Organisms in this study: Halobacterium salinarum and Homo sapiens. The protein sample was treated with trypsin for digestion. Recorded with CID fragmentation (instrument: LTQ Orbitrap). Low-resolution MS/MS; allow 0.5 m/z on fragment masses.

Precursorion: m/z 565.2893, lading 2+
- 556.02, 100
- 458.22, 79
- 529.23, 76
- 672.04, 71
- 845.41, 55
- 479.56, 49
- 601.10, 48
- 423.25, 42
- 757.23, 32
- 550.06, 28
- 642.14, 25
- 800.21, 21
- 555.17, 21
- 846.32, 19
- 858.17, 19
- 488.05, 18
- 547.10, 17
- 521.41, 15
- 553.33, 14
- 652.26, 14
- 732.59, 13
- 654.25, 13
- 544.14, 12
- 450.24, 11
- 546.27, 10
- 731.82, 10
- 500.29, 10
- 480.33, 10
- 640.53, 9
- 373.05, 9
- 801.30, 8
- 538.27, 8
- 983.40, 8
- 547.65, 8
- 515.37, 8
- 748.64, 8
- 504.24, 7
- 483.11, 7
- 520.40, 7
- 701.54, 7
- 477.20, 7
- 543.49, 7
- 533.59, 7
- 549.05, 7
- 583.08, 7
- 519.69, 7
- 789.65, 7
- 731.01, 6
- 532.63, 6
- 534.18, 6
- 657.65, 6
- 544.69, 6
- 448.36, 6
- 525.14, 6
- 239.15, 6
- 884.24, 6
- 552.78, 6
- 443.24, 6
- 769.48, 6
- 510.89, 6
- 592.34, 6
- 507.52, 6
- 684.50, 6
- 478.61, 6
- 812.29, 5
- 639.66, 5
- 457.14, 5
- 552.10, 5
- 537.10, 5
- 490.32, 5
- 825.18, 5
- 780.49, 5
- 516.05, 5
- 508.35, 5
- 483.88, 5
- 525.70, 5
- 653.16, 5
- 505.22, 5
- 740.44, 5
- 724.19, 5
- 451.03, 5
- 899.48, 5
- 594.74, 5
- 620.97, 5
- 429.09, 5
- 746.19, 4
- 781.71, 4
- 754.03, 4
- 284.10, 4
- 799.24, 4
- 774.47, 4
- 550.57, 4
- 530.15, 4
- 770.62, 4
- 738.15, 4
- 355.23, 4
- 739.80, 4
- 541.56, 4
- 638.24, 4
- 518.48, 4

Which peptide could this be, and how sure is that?
GDVTDIAPDVK - firm

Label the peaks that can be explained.
458.22,y4
529.23,y5 +A
642.14,y6 +I
757.23,y7 +D
858.17,y8 +T
479.56,y9^2 +V
373.05,b4
488.05,b5 +D
601.10,b6 +I
672.04,b7 +A
884.24,b9 +PD
983.40,b10 +V
583.08,b6-H2O
654.25,b7-H2O
556.02,p-H2O^2
530.15,y5+i

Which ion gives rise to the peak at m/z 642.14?
m/z 642.14 is identified as y6, representing the last 6 residues (IAPDVK), charge 1+.